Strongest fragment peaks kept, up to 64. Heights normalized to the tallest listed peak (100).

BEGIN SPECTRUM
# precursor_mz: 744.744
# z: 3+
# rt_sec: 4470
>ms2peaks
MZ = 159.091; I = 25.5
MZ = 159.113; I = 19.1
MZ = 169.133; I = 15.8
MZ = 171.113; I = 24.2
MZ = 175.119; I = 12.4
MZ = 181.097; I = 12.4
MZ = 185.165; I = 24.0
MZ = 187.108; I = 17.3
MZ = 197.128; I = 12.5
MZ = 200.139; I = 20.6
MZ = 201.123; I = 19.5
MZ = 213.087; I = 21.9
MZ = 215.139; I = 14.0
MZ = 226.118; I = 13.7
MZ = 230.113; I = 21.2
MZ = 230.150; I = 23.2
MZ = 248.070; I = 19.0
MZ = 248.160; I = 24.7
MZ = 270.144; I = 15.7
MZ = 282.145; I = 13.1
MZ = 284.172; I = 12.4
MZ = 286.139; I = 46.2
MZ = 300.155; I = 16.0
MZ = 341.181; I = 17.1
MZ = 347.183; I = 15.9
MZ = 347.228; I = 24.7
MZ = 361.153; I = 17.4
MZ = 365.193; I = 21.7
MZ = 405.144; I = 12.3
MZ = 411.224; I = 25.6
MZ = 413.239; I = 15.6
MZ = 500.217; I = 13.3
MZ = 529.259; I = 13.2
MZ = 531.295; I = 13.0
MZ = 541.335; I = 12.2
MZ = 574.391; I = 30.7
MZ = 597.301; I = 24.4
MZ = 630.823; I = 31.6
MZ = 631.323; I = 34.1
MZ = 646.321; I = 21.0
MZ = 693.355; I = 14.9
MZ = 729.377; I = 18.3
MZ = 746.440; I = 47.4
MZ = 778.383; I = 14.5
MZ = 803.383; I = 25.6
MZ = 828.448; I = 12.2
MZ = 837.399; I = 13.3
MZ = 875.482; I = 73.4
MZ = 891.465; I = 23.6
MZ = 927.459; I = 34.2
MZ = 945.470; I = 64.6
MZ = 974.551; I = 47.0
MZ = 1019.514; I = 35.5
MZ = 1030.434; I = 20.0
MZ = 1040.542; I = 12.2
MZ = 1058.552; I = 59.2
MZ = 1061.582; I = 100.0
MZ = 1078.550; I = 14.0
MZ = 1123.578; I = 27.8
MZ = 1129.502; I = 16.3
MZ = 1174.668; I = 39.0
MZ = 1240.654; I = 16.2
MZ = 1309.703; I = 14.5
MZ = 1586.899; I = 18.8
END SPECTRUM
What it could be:
  IGN[+0.9840]MTKPTTIISVEGDKVTVK [0.98]
PTMs: deamidation on N3 | Monoisotopic mass: 2231.2083 Da | Share of listed intensity explained: 54% | From protein: Cellular retinoic acid-binding protein 1 (A0A8C4EBW9) | Protein positions: 91-111 | Measured neutral mass: 2231.210 Da
Peak annotations:
mz,ion
347.228,y3+
574.391,y5+
746.440,y7+
875.482,y8+
974.551,y9+
1061.582,y10+
531.295,y10++
1174.668,y11+
1586.899,y15+
171.113,b2+
286.139,b3+
646.321,b6+
945.470,b9+
1058.552,b10+
215.139,y4-NH3++
500.217,b5-H2O+
927.459,b9-H2O+
1040.542,b10-H2O+
1240.654,b12-H2O+
159.113,internal SV-CO
187.108,internal SV
201.123,internal IS
230.150,internal TK
282.145,internal PTT-H2O
300.155,internal PTT
405.144,internal GN[+0.9840]MT
413.239,internal PTTI

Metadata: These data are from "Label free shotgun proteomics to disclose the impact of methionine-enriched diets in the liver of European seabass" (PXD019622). Sample: Dicentrarchus labrax. Sample details: material: liver; time: 85 days of feeding. The enzyme used for digestion was trypsin. The mass spectrometer was Q Exactive.